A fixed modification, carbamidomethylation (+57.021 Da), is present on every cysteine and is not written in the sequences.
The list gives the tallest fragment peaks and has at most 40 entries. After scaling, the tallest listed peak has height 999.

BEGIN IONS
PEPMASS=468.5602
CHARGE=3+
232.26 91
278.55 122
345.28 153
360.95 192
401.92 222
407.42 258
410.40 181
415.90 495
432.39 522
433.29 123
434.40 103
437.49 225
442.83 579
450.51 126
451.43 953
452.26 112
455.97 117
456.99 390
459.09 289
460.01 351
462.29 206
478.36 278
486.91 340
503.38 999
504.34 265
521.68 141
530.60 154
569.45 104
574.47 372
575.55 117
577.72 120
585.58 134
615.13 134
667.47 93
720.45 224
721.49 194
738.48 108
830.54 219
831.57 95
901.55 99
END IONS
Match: YAGHTDNAAASLGR - 0.99
Modifications: none
Calculated monoisotopic mass: 1402.6589 Da
Mass error: -0.1 ppm
Protein: Uncharacterized protein (SELMODRAFT_402451, D8QQP0)
Position in protein: 123-136
Assigned peaks:
  232.26 y2+
  345.28 y3+
  415.90 b8++
  432.39 y4+
  433.29 y4+ 13C
  451.43 b9++
  486.91 b10++
  503.38 y5+
  504.34 y5+ 13C
  530.60 b11++
  574.47 y6+
  575.55 y6+ 13C
  585.58 y12++
  830.54 b8+
  831.57 b8+ 13C
  901.55 b9+

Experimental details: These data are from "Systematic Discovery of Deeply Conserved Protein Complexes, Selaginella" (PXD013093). Origin (species): Selaginella moellendorffii. Sample conditions: run type: fraction series; material: green tissue; extract: native protein extract, size exclusion chromatography; fraction: SEC fraction 30. The protease here was trypsin. Mass spectrometer used: Orbitrap Fusion Lumos. Fragments were measured at unit resolution, so match them within 0.5 m/z.